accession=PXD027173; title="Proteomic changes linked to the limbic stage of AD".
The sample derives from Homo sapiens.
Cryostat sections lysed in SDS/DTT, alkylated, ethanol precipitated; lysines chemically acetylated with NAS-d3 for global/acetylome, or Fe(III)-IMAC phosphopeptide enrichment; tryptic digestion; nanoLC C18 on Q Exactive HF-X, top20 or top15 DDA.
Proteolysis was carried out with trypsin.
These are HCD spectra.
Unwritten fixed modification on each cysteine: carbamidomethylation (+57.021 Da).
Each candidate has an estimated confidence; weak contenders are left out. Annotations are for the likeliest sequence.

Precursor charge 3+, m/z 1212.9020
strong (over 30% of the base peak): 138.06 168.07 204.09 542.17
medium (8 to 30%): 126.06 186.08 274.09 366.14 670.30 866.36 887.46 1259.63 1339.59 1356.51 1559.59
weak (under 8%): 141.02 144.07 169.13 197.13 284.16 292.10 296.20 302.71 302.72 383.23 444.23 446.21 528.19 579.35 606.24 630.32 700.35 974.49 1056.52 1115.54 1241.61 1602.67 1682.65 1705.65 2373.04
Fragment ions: 444.23 [y(9)²⁺], 670.30 [y(13)²⁺], 700.35 [b(7)], 887.46 [y(9)], 974.49 [y(10)], 1056.52 [b(11)], 1241.61 [y(13)-H3PO4], 1339.59 [y(13)], 1602.67 [b(17)]
Possible peptides:
1. VGLVEDSPSTAGDGDDSPVVSLTVPS[Phospho]TSPPSSSGLSR, 0.20
2. VGLVEDSPSTAGDGDDSPVVS[Phospho]LTVPSTSPPSSSGLSR, 0.15
3. VGLVEDSPSTAGDGDDSPVVSLT[Phospho]VPSTSPPSSSGLSR, 0.15
4. VGLVEDSPSTAGDGDDS[Phospho]PVVSLTVPSTSPPSSSGLSR, 0.10
Measured neutral mass: 3635.684 Da